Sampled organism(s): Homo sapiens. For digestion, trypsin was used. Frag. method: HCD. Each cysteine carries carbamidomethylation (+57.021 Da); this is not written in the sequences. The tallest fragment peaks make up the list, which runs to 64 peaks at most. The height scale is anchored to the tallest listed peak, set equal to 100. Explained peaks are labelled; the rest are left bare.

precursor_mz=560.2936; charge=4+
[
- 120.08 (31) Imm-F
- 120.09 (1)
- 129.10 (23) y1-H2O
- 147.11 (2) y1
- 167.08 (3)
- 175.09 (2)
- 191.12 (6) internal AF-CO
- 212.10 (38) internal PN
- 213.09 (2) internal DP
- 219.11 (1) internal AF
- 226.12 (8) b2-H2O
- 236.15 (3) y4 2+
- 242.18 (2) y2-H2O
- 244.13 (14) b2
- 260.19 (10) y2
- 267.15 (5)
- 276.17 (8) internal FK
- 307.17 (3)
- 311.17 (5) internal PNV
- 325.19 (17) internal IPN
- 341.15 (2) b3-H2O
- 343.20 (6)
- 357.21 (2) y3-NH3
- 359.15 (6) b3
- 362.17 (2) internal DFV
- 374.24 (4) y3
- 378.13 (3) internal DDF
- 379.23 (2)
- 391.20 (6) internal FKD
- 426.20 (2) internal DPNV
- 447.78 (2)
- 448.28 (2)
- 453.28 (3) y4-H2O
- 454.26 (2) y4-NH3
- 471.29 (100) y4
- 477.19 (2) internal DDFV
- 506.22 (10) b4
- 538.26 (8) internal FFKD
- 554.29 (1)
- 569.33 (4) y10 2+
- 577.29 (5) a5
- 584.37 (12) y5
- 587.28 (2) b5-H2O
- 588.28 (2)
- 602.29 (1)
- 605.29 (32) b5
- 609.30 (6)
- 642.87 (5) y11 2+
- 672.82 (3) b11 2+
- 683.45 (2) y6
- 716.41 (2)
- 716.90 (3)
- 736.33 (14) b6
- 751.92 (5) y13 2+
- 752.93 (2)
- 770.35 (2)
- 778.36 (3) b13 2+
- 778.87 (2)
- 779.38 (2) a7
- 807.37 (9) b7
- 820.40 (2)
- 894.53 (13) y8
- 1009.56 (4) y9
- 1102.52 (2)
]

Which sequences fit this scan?
KDDFVMAFFKDPNVIPNLK, probability 99%